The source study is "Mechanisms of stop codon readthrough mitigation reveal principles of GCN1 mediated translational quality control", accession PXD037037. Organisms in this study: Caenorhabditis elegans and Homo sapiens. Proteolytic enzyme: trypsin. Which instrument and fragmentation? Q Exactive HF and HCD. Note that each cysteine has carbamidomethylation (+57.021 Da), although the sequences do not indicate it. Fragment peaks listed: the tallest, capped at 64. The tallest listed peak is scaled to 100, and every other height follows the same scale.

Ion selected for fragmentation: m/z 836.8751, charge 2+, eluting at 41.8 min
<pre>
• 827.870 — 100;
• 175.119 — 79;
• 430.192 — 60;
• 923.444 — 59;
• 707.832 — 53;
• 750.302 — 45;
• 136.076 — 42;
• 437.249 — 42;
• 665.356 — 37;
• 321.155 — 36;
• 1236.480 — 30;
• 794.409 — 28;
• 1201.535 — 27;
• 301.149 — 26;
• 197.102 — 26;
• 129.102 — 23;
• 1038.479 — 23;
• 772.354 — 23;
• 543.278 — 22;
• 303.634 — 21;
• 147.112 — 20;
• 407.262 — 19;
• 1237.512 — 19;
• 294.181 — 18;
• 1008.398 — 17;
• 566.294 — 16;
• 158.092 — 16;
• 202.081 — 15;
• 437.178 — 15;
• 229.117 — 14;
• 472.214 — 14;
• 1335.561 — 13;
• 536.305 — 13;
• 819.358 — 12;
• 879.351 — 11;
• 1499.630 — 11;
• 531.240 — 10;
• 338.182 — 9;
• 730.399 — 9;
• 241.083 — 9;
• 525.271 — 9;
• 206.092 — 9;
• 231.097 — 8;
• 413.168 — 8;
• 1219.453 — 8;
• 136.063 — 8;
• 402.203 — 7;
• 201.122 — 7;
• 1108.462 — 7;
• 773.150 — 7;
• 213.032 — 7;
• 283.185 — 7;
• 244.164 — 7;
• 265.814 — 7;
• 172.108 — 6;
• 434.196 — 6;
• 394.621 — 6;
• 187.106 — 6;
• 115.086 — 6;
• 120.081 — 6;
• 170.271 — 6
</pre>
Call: EEGRYDEEVEVYR (prob. 0.99)
Mods: none
Error: -1.2 ppm
Explained intensity: 62%
Cleavages seen: 11 of 12
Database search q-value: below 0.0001
Protein: Transmembrane protein 201 (TMEM201, Q5SNT2)
Residues: 142-154
Organism: Homo sapiens
Annotated peaks: 136.076 is imm. Y | 158.092 is y1-NH3 | 175.119 is y1 | 201.122 is internal-EV-CO | 229.117 is internal-EV | 231.097 is a2 | 241.083 is b2-H2O | 321.155 is y2-NH3 | 338.182 is y2 | 437.249 is y3 | 472.214 is b4 | 566.294 is y4 | 665.356 is y5 | 707.832 is y11^2 | 750.302 is b6 | 772.354 is y12^2 | 794.409 is y6 | 827.870 is prec-H2O^2 | 879.351 is b7 | 923.444 is y7 | 1008.398 is b8 | 1038.479 is y8 | 1201.535 is y9 | 1219.453 is b10-NH3 | 1236.480 is b10 | 1335.561 is b11